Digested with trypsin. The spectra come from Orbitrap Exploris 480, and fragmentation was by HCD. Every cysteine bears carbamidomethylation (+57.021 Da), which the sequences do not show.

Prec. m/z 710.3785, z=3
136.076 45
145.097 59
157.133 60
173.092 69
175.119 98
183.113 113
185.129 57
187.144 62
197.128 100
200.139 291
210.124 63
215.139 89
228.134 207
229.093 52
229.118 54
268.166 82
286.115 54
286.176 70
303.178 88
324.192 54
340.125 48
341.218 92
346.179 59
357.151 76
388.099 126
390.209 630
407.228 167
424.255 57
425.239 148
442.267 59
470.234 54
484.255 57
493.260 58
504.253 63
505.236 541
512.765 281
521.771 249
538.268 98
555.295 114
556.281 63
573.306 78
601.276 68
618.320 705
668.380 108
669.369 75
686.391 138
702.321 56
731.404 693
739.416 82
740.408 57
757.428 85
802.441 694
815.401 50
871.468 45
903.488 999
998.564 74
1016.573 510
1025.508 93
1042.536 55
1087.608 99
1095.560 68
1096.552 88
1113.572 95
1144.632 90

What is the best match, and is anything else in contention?
QVLTMLANNGALTALLDSGAR [probable, 90%]

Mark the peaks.
internal TA-CO at 145.10, internal LA-CO at 157.13, internal TA at 173.09, y1 at 175.12, internal LA at 185.13, internal LT-CO at 187.14, internal LT-H2O at 197.13, a2 at 200.14, b2-H2O at 210.12, internal LT at 215.14, b2 at 228.13, internal NN at 229.09, internal LD at 229.12, internal ALT-H2O at 268.17, internal NNG at 286.12, internal ALT at 286.18, y3 at 303.18, b3-NH3 at 324.19, b3 at 341.22, internal LTM at 346.18, internal ANNG at 357.15, y4 at 390.21, b4-H2O at 424.26, b4-NH3 at 425.24, b4 at 442.27, y5 at 505.24, b5-H2O at 555.30, b5-NH3 at 556.28, b5 at 573.31, y6 at 618.32, b6-H2O at 668.38, b6-NH3 at 669.37, b6 at 686.39, y7 at 731.40, b7-H2O at 739.42, b7-NH3 at 740.41, b7 at 757.43, y8 at 802.44, b8 at 871.47, y9 at 903.49, y10-H2O at 998.56, y10 at 1016.57, b10-NH3 at 1025.51, b10 at 1042.54, y11 at 1087.61, b11-H2O at 1095.56, b11-NH3 at 1096.55, b11 at 1113.57, y12 at 1144.63

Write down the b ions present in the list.
b2, b3, b4, b5, b6, b7, b8, b10 and b11.

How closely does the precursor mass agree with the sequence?
Error in ppm: -8.1 (calculated m/z 710.3843).